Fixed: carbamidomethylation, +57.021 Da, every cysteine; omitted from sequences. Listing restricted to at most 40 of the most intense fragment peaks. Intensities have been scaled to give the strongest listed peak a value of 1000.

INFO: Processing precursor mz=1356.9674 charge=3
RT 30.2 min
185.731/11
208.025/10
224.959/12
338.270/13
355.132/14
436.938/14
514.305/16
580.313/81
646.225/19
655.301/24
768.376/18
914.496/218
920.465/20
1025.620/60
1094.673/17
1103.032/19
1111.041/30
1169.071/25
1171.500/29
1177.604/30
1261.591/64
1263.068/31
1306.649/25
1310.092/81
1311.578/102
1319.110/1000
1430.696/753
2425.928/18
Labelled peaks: 580.313 = y5, 1177.604 = y11, 1306.649 = y12, 1111.041 = y20 2+, 1261.591 = y23 2+, 1319.110 = y24 2+, 1310.092 = y24-H2O 2+
Matches: {"(+43.01)-YPAEITLTWQWDGEDQTQDTELVETRPAGDGTFQK": "60%"}
Neutral mass: 4067.880 Da

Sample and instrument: The analysed material came from Homo sapiens. Frag. method: HCD.